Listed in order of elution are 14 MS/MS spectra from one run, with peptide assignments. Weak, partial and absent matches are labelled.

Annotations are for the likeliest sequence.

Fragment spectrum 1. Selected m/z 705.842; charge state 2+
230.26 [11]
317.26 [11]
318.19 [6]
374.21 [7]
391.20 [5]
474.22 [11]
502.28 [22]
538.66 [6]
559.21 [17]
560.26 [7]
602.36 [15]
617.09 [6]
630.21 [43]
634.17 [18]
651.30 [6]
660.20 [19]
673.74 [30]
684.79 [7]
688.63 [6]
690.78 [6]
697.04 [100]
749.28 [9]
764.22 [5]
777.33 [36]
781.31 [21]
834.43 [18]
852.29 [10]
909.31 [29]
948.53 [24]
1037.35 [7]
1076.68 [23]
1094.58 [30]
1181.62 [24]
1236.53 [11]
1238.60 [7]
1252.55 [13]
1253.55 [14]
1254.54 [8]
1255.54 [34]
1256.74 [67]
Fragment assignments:
y5	634.17
y6	781.31
y6^2	391.20
y7	852.29
y8	909.31
y9	1037.35
y10	1094.58
b1	317.26
b2	374.21
b3	502.28
b5	630.21
b6	777.33
b7	834.43
b8	948.53
b9	1076.68
b10	1236.53
y5-NH3	617.09
y6-NH3	764.22
a3	474.22
a5	602.36
b4 or y4-H2O	559.21
parent-H2O^2	697.04
Candidates:
1. [TMT6plex]-SGQGAFGNQC[Carbamidomethyl]R - high
PTMs: a TMT 6/10/11-plex tag on the N-terminus and carbamidomethylation on C10
Monoisotopic mass: 1409.6673 Da
Source protein: 60S ribosomal protein L4-B (PAPYR_3199, A0ABQ8UQ40)
Order taken from the database: none

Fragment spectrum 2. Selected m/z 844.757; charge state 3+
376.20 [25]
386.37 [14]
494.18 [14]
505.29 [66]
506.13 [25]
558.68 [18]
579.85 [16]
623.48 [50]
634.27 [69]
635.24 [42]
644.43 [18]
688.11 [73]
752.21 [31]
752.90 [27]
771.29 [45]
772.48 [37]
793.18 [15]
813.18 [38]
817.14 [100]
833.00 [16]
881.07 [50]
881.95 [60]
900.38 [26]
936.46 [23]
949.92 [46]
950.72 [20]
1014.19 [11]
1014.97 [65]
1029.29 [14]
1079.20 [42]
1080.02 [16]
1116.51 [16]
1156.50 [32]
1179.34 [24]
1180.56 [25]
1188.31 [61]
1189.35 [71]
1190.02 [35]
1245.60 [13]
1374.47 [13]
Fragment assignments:
y1	376.20
y2	505.29
y3	634.27
y4	771.29
y4^2	386.37
y5	900.38
y7^2	579.85
y8^2	644.43
b5^2	494.18
b6	1116.51
b6^2	558.68
b7	1245.60
b7^2	623.48
b8^2	688.11
b9^2	752.21
b10^2	817.14
b12^2	949.92
b13^2	1014.97
b14^2	1079.20
y2 isotope	506.13
Candidates:
1. [TMT6plex]-K[TMT6plex]EEAAEEEEEEHEEK[TMT6plex] - high
PTMs: a TMT 6/10/11-plex tag on the N-terminus, a TMT 6/10/11-plex tag on K1 and a TMT 6/10/11-plex tag on K15
Monoisotopic mass: 2531.2484 Da
Source protein: DNA helicase (PAPYR_5678, A0ABQ8ULA4)
Order taken from the database: K1-A5

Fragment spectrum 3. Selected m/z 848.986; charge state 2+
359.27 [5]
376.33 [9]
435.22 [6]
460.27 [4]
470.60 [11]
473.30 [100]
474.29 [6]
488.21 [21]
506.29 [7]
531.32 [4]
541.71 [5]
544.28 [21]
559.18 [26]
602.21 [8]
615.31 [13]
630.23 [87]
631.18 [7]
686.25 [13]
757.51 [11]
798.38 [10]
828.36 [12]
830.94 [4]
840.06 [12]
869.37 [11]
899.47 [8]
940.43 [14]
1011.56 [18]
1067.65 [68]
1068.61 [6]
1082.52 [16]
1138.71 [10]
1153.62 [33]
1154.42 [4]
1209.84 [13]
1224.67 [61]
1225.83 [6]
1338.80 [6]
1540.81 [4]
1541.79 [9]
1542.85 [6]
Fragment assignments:
y1	376.33
y2	473.30
y3	544.28
y4	615.31
y5	686.25
y6	757.51
y7	828.36
y8	899.47
y10	1067.65
y11	1138.71
y12	1209.84
y13	1338.80
b2	488.21
b3	559.18
b4	630.23
b6	798.38
b7	869.37
b8	940.43
b9	1011.56
b10	1082.52
b11	1153.62
b12	1224.67
a2	460.27
a3	531.32
a4	602.21
parent-H2O^2	840.06
y2 isotope	474.29
b4 isotope	631.18
y10 isotope	1068.61
b12 isotope	1225.83
Candidates:
1. [TMT6plex]-EEAAPAAAAAAAPK[TMT6plex] - high
PTMs: a TMT 6/10/11-plex tag on the N-terminus and a TMT 6/10/11-plex tag on K14
Monoisotopic mass: 1695.9561 Da
Source protein: ERBB-3 BINDING PROTEIN 1 (PAPYR_8289, A0ABQ8UAZ9)
Order taken from the database: P5-A6

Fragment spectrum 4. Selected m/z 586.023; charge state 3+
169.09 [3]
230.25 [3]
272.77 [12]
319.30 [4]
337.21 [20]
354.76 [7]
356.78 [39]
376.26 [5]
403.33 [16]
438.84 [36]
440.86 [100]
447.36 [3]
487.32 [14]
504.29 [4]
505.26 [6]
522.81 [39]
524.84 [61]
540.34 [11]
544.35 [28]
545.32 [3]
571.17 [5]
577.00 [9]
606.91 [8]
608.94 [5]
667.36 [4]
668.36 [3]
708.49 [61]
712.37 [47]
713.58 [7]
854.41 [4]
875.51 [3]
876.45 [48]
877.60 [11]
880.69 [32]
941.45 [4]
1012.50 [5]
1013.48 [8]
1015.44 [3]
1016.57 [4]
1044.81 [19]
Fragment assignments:
y1	376.26
y2	447.36
y3	544.35
y3^2	272.77
y5	712.37
y5^2	356.78
y7	880.69
y7^2	440.86
y9^2	524.84
y11^2	608.94
b4	540.34
b6	708.49
b7^2	403.33
b8	876.45
b8^2	438.84
b9^2	487.32
b10	1044.81
b10^2	522.81
b12^2	606.91
y3 isotope	545.32
b8 isotope	877.60
Candidates:
1. [TMT6plex]-AAPAPAPAPAPAPAK[TMT6plex] - high
PTMs: a TMT 6/10/11-plex tag on the N-terminus and a TMT 6/10/11-plex tag on K15
Monoisotopic mass: 1755.0449 Da
Source protein: Ribosome biogenesis protein NSA1 (PAPYR_8257, A0ABQ8UCK6)
Order taken from the database: A1-A4, P5-A6, P11-A12

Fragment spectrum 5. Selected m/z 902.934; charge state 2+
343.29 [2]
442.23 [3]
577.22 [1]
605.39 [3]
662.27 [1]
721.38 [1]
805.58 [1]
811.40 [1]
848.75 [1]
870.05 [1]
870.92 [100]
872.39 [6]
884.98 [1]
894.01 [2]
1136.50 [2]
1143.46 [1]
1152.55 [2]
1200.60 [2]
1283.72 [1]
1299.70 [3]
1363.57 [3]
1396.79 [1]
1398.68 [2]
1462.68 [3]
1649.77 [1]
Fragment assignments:
y11	1200.60
y12	1363.57
y13	1462.68
b1	343.29
b2	442.23
b3	605.39
b9	1152.55
b10	1283.72
b11	1396.79
parent-H2O^2	894.01
Candidates:
1. [TMT6plex]-LVYGGGC[Carbamidomethyl]SEMLM[Oxidation]SR - medium
2. [TMT6plex]-LVYGGGC[Carbamidomethyl]SEM[Oxidation]LMSR - very low
Source protein: CCT-beta (PAPYR_4665, A0ABQ8UPV6)

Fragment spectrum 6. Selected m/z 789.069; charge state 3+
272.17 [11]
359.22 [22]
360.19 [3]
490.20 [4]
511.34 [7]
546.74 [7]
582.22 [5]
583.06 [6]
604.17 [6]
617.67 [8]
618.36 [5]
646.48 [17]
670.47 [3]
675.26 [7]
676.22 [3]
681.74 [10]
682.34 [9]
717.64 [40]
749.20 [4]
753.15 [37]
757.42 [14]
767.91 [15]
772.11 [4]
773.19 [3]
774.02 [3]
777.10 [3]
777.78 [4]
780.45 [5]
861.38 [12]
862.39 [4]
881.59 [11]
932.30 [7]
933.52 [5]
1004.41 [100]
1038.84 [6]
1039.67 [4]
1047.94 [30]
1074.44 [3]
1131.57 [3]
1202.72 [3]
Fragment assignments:
y2	272.17
y3	359.22
y4	490.20
y5	604.17
y6	675.26
y8	861.38
y9	932.30
y11	1074.44
y12	1131.57
b13^2	582.22
b15^2	646.48
b16^2	681.74
b17^2	717.64
b18^2	753.15
b21^2	881.59
b23^2	1004.41
b24^2	1047.94
y3 isotope	360.19
y6 isotope	676.22
y8 isotope	862.39
Candidates:
1. [TMT6plex]-GPAAAAGGPAAAAAGAAAADANMSPR - fairly high
PTMs: a TMT 6/10/11-plex tag on the N-terminus
Monoisotopic mass: 2364.1807 Da
Source protein: Narbonolide/10-deoxymethynolide synthase PikA1 (PAPYR_8948, A0ABQ8U9J5)
Order taken from the database: G1-A13, A19-D20, P25-R26

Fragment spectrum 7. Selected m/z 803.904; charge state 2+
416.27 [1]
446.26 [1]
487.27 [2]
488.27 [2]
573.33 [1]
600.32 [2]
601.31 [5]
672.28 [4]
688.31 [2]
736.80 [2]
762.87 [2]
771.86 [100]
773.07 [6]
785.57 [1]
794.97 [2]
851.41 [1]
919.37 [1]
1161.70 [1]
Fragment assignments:
b2	446.26
b4	688.31
b5	851.41
parent-H2O^2	794.97
Candidates:
1. [TMT6plex]-SEIEYYAM[Oxidation]LSR - fairly high
PTMs: a TMT 6/10/11-plex tag on the N-terminus and oxidation on M8
Monoisotopic mass: 1605.7911 Da
Source protein: 60S ribosomal protein L30 (PAPYR_9459, A0ABQ8UCE6)
Order taken from the database: S1-E2, I3-E4, Y6-R11

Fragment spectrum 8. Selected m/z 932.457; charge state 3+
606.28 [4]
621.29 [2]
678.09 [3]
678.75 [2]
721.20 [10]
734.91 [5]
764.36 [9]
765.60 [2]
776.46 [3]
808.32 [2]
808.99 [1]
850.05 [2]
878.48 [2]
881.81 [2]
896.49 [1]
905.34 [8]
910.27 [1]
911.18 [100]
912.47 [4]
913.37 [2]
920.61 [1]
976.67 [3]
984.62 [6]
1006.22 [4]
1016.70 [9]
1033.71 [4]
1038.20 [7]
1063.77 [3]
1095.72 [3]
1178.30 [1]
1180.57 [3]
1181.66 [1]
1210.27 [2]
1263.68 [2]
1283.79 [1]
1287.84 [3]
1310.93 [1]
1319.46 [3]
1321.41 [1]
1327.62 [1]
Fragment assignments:
y7	764.36
y11	1180.57
y12	1327.62
y16^2	1038.20
y17^2	1095.72
y20^2	1210.27
b4	606.28
b9^2	734.91
b14^2	1016.70
b5 or y13^2	721.20
y11 isotope	1181.66
Candidates:
1. [TMT6plex]-FGGDDK[TMT6plex]YNIM[Oxidation]FGPDIC[Carbamidomethyl]GTGTR - high
PTMs: a TMT 6/10/11-plex tag on the N-terminus, a TMT 6/10/11-plex tag on K6, oxidation on M10 and carbamidomethylation on C16
Monoisotopic mass: 2794.3460 Da
Source protein: Calnexin 1 (PAPYR_8154, A0ABQ8UFE8)
Order taken from the database: G2-D4, K6-I9, F11-D14, I15-R21

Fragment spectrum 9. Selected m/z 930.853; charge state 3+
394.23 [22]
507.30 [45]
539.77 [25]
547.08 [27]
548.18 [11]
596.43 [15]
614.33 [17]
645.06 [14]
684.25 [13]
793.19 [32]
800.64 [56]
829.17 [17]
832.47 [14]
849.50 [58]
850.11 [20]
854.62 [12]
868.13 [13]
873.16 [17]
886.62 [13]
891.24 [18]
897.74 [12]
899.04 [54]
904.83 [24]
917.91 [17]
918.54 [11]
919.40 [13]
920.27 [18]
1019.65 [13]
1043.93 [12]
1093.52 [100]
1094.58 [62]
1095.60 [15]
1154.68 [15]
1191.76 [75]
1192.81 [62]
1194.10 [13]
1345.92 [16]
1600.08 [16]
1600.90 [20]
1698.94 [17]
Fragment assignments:
y8	684.25
y13	1093.52
y19	1600.08
y19^2	800.64
b4	614.33
b11	1191.76
b12^2	645.06
b13	1345.92
b16^2	793.19
b17^2	849.50
b8-H2O	918.54
b4-H2O or b11^2	596.43
y13 isotope	1094.58
b11 isotope	1192.81
y19 isotope	1600.90
Candidates:
1. [TMT6plex]-ELAAPAGPAALPGPAALPGPASPAAAAAGR - low

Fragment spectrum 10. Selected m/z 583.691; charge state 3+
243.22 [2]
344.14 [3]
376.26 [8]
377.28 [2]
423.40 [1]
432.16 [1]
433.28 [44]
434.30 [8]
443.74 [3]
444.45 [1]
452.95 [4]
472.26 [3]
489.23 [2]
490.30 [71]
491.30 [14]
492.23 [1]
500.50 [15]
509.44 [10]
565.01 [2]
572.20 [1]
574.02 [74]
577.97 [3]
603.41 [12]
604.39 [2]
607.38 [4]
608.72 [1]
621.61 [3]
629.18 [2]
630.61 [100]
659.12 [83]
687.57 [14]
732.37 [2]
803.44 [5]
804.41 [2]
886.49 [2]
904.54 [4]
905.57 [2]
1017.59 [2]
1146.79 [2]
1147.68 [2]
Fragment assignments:
y1	376.26
y2	433.28
y3	490.30
y4	603.41
y5	732.37
b3	607.38
b5	803.44
b6	904.54
b6^2	452.95
b7	1017.59
b7^2	509.44
b8	1146.79
b8^2	574.02
b9^2	630.61
b10^2	659.12
b11^2	687.57
y3-H2O	472.26
b6-H2O^2	443.74
b7-H2O^2	500.50
b8-H2O^2	565.01
parent-H2O^3	577.97
y1 isotope	377.28
y2 isotope	434.30
y3 isotope	491.30
y4 isotope	604.39
b5 isotope	804.41
b6 isotope	905.57
b8 isotope	1147.68
Candidates:
1. [TMT6plex]-YLTPVTLELGGK[TMT6plex] - high
PTMs: a TMT 6/10/11-plex tag on the N-terminus and a TMT 6/10/11-plex tag on K12
Monoisotopic mass: 1748.0490 Da
Source protein: Aldehyde dehydrogenase (PAPYR_6856, A0ABQ8UEA7)
Order taken from the database: Y1-T3, P4-V5

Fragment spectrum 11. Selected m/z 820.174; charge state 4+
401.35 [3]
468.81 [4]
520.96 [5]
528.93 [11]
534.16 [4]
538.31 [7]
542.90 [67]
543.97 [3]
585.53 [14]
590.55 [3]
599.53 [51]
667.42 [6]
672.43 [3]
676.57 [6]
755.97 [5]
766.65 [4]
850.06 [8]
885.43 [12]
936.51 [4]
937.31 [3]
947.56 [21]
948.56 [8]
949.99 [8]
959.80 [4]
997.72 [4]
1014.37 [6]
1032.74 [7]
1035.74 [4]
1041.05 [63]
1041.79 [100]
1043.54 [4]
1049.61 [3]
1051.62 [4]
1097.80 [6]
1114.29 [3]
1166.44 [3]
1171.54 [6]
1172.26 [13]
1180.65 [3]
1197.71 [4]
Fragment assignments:
y3	401.35
y4	538.31
y5	667.42
y8	936.51
y8^2	468.81
y9	1051.62
y19^2	1041.05
y20^2	1097.80
b4	672.43
b6	947.56
b7^2	542.90
b8	1197.71
b8^2	599.53
b11^2	755.97
b13^2	850.06
b14^2	885.43
b17^2	1049.61
b18^2	1114.29
b19^2	1171.54
y8 isotope	937.31
b6 isotope	948.56
Candidates:
1. [TMT6plex]-LVETFQHIPSEMGAQEAEDIGVEHLLR - high
PTMs: a TMT 6/10/11-plex tag on the N-terminus
Monoisotopic mass: 3276.6652 Da
Source protein: 26S proteasome non-ATPase regulatory subunit 7 B (PAPYR_5107, A0ABQ8UIJ9)
Order taken from the database: L1-T4, F5-Q6, P9-E11, M12-G13, Q15-A17, I20-V22, L25-R27

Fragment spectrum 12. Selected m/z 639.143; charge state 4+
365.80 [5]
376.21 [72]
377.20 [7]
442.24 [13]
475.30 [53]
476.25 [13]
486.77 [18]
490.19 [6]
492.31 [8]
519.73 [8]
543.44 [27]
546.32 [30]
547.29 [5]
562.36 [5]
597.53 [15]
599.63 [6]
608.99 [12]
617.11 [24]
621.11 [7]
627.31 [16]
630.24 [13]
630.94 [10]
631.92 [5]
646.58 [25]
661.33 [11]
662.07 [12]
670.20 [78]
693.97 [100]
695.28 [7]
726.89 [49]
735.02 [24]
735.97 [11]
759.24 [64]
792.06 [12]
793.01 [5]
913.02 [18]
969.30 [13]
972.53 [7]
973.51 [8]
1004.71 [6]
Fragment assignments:
y1	376.21
y2	475.30
y3	546.32
y5^2	365.80
y9^2	597.53
y10^2	661.33
y11^2	735.02
b4	630.24
b8	972.53
b8^2	486.77
b9^2	543.44
b10^2	617.11
b12^2	759.24
b15^2	913.02
b16^2	969.30
y1 isotope	377.20
y2 isotope	476.25
y3 isotope	547.29
Candidates:
1. [TMT6plex]-GLETLTGALFQRPPLIAAVK[TMT6plex] - high
PTMs: a TMT 6/10/11-plex tag on the N-terminus and a TMT 6/10/11-plex tag on K20
Monoisotopic mass: 2552.5460 Da
Source protein: Centromere/microtubule-binding protein cbf5 (PAPYR_3224, A0ABQ8UN45)
Order taken from the database: G1-T4, L5-A8, P13-L15

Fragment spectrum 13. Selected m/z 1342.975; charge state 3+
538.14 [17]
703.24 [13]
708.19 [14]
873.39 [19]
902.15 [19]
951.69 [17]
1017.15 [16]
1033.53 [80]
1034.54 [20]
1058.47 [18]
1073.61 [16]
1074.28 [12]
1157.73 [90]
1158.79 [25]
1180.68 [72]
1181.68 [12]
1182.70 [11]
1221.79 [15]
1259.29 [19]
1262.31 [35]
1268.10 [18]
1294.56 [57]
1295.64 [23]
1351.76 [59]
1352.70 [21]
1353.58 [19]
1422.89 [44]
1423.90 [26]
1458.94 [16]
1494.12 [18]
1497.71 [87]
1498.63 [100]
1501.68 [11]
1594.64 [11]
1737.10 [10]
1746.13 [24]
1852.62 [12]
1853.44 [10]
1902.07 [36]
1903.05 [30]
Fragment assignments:
y4	538.14
y6	708.19
y9	1033.53
y10	1180.68
y11	1294.56
y12	1351.76
y13	1422.89
y15	1594.64
b5	703.24
b7	873.39
b9	1058.47
b10	1157.73
b12	1458.94
b16^2	902.15
b17	1902.07
b17^2	951.69
b18^2	1017.15
b19^2	1073.61
b28^2	1497.71
b35-H2O^2	1852.62
y9 isotope	1034.54
b10 isotope	1158.79
y10 isotope	1181.68
y11 isotope	1295.64
y12 isotope	1352.70
y13 isotope	1423.90
b17 isotope	1903.05
Candidates:
1. [TMT6plex]-AEASDVANAVWDGTDAVMLSAETAAGNFPVEAVTMMR - fairly high
PTMs: a TMT 6/10/11-plex tag on the N-terminus
Monoisotopic mass: 4025.9012 Da
Order taken from the database: A1-D5, V6-A7, N8-A9, W11-D12, G13-A16, S20-E22, T23-A24, P29-E31, A32-V33, T34-R37

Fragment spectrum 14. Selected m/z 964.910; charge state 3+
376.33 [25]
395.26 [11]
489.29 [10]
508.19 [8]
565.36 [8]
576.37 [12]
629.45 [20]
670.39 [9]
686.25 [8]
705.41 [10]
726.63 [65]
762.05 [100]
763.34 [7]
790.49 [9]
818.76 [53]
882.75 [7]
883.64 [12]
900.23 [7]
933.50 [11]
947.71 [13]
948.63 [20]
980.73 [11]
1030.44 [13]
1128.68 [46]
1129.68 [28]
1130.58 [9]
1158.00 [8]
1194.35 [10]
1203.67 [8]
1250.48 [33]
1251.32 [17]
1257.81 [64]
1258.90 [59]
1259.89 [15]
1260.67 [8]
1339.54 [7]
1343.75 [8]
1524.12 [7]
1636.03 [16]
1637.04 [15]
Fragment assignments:
y1	376.33
y2	489.29
y3	576.37
y4	705.41
y6	933.50
y9	1257.81
y9^2	629.45
y10^2	686.25
y20^2	1203.67
b8	1128.68
b11^2	726.63
b12^2	762.05
b13	1636.03
b13^2	818.76
b16^2	980.73
b17^2	1030.44
b21-H2O^2	1250.48
b8 isotope	1129.68
y9 isotope	1258.90
b13 isotope	1637.04
Candidates:
1. [TMT6plex]-EEIFGPILPIIALPNLVEESIK[TMT6plex] - fairly high
PTMs: a TMT 6/10/11-plex tag on the N-terminus and a TMT 6/10/11-plex tag on K22
Monoisotopic mass: 2891.7029 Da
Source protein: Aldehyde dehydrogenase (PAPYR_6856, A0ABQ8UEA7)
Order taken from the database: E1-E2, I3-L8, P9-I11, P14-L16

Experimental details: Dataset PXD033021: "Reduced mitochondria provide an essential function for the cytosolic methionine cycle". In terms of species, the sample is from Paratrimastix pyriformis. Sample conditions: material: cells; tmt channels: differential centrifugation subcellular fractions (LOPIT). The protease here was trypsin. The peptide ions were fragmented by CID; the mass spectrometer was Orbitrap Fusion. MS2 resolution: low (0.5 m/z tolerance).